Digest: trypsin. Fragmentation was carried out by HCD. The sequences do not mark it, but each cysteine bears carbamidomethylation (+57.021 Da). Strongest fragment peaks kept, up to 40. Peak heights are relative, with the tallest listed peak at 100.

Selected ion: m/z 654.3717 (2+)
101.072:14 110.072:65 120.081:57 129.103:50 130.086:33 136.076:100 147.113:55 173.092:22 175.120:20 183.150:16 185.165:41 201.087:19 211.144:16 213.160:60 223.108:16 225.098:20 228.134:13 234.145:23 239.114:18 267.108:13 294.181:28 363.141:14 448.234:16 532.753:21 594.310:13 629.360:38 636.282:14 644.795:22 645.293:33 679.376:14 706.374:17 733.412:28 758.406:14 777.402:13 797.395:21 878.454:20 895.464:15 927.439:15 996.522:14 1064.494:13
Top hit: VLVTHEPANLSK (0.99)
PTMs: none
Chemical formula: C58H98N16O18
Monoisotopic mass: 1306.7245 Da
Precursor error: +3.3 ppm
Matched intensity: 42%
Cleavages seen: 7 of 11
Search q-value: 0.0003
Observed mass: 1306.729 Da
Ion assignments: 110.072 imm H | 129.103 y1-H2O | 130.086 y1-NH3 | 147.113 y1 | 185.165 a2 | 213.160 b2 | 234.145 y2 | 448.234 y8++ | 629.360 y6 | 679.376 b6 | 758.406 y7 | 895.464 y8 | 996.522 y9